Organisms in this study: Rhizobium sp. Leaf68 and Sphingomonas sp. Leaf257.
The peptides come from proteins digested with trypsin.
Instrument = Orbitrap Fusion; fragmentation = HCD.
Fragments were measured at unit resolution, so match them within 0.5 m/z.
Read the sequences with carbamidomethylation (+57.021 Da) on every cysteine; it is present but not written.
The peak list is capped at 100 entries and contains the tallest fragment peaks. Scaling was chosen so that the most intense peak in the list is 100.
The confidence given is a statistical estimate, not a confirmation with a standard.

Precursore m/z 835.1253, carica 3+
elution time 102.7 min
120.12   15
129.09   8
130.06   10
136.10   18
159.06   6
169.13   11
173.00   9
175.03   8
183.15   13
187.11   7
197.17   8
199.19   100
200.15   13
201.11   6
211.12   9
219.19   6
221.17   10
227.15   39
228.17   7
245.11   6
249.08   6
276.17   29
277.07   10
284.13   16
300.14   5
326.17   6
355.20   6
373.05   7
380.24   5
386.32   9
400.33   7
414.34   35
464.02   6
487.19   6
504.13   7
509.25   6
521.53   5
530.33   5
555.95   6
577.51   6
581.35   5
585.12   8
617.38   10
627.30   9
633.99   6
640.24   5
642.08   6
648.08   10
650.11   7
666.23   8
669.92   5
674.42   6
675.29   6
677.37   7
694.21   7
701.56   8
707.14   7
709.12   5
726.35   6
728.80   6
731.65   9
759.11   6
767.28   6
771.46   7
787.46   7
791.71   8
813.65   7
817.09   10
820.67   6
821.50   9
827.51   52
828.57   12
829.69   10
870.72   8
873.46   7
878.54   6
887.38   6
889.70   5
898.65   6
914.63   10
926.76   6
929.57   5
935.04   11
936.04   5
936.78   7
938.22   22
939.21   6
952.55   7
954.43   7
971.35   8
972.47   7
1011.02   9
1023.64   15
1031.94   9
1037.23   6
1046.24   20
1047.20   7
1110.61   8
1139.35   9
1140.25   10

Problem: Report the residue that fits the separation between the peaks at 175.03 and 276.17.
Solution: The difference is 101.14, which corresponds to threonine (T), residue mass 101.05.

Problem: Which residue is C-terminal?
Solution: That is arginine (R).

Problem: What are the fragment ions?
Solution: 159.06 is imm W, 175.03 is y1, 199.19 is a2, 227.15 is b2, 276.17 is y2, 284.13 is b3, 414.34 is y7^2, 617.38 is y5, 648.08 is b11^2, 827.51 is y7, 828.57 is y7 13C, 935.04 is b17-H2O^2, 938.22 is y16^2, 1023.64 is y9, 1046.24 is y18^2, 1110.61 is y10, 1139.35 is y20^2

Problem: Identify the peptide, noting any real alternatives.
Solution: IIGETDERPWPVSPVPLLIDTR [99%]

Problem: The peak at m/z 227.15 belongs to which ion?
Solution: The peak at m/z 227.15 comes from b2, that is, the first 2 residues (II), charge 1+.

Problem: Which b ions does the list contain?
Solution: b2, b3 and b11.

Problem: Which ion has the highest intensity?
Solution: The ion observed at m/z 199.19 is a2. It represents the first 2 residues (II), charge 1+, minus CO.